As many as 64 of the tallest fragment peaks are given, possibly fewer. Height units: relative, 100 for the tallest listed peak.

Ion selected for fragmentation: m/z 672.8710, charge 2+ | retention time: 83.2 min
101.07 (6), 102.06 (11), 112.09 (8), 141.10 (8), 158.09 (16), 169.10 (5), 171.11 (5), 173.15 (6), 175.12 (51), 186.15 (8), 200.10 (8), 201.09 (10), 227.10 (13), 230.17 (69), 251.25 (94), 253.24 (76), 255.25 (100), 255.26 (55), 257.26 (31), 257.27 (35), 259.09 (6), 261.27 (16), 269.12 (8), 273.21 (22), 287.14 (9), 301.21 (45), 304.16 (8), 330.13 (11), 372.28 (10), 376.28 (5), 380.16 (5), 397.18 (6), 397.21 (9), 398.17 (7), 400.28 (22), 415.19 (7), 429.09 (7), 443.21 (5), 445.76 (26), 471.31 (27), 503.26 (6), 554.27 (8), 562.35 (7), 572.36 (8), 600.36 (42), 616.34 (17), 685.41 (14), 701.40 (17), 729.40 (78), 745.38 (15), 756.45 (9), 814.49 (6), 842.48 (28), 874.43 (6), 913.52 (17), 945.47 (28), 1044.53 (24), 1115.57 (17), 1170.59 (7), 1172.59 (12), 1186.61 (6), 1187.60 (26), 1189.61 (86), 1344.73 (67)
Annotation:
175.12 → y1+
304.16 → y2+
503.26 → y4+
616.34 → y5+
745.38 → y6+
874.43 → y7+
945.47 → y8+
1044.53 → y9+
301.21 → b1+
400.28 → b2+
471.31 → b3+
600.36 → b4+
729.40 → b5+
842.48 → b6+
913.52 → b7+
158.09 → y1-NH3+
287.14 → y2-NH3+
415.19 → y3-NH3+
273.21 → a1+
372.28 → a2+
572.36 → a4+
701.40 → a5+
814.49 → a6+
1344.73 → parent+
330.13 → internal-AEE
443.21 → internal-AEEL
101.07 → imm Q
102.06 → imm E
112.09 → imm R-NH3
230.17 → tag ion
Suggested sequence: (+229.16)-AVAEELAQER
Estimated confidence: 0.99
Calculated monoisotopic mass: 1343.7248 Da; Intensity explained: 48%; Bonds covered: 9 of 9; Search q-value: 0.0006; Order taken from the database: none

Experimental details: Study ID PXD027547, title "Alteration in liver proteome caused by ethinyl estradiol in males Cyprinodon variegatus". Sampled organism(s): Cyprinodon variegatus. Sample conditions: run type: fraction series; material: liver; sex: male; TMT mix: 5 ethinyl estradiol 100 ng/L pools and 5 solvent control (DMSO) pools; time: 7 days exposure. Cleavage enzyme: trypsin. These spectra were measured on LTQ Orbitrap Elite.